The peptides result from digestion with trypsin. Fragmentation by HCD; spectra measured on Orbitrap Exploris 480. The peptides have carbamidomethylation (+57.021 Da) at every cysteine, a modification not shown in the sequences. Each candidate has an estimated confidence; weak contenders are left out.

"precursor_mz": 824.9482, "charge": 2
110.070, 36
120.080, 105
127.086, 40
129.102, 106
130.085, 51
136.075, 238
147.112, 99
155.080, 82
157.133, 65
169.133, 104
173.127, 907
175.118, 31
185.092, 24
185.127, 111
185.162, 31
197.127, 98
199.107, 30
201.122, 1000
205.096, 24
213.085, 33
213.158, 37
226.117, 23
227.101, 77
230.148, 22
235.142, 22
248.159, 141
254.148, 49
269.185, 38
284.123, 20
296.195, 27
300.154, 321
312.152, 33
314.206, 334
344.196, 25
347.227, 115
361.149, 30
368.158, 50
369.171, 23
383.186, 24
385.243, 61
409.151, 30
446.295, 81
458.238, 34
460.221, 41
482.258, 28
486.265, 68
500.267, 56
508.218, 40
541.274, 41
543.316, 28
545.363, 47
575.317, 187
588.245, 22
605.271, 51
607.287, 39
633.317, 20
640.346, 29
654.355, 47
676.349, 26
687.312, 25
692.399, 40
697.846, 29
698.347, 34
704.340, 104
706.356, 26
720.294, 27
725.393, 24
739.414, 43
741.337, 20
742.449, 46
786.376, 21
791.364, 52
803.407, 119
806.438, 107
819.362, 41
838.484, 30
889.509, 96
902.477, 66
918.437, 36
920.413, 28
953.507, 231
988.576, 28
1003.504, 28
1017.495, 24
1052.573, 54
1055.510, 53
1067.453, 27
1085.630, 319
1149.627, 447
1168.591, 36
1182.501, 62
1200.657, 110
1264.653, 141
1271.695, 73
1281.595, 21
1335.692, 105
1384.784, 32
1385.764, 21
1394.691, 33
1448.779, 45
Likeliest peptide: TVLADPVFNM(ox)VVVTK (confidence 99%)
Mods: oxidation on M10
Formula: C75H125N17O22S
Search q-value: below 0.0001
Observed mass: 1647.882 Da
Order not fixed by the main ion series: T1-V2
Ions assigned:
120.080 → imm. F
129.102 → y1-H2O
130.085 → y1-NH3
147.112 → y1
157.133 → int(LA-CO)
169.133 → int(PV-CO)
173.127 → a2
185.092 → int(DP-CO)
185.127 → int(LA)
185.162 → int(VL-CO)
197.127 → int(PV)
201.122 → b2
213.085 → int(DP)
213.158 → int(VL)
230.148 → y2-H2O
248.159 → y2
284.123 → int(ADP)
296.195 → b3-H2O
300.154 → int(LAD)
312.152 → int(DPV)
314.206 → b3
344.196 → int(PVF)
347.227 → y3
361.149 → int(NM(ox)V)
385.243 → b4
409.151 → int(FNM(ox))
446.295 → y4
458.238 → int(PVFN)
460.221 → int(NM(ox)VV)
482.258 → b5-H2O
500.267 → b5
508.218 → int(VFNM(ox))
543.316 → y10-CH4SO(2+)
545.363 → y5
575.317 → y10(2+)
605.271 → int(PVFNM(ox))
692.399 → y6
704.340 → int(PVFNM(ox)V)
806.438 → y7
889.509 → y8-CH4SO
953.507 → y8
988.576 → y9-CH4SO
1052.573 → y9
1085.630 → y10-CH4SO
1149.627 → y10
1200.657 → y11-CH4SO
1264.653 → y11
1271.695 → y12-CH4SO
1335.692 → y12
1384.784 → y13-CH4SO
1448.779 → y13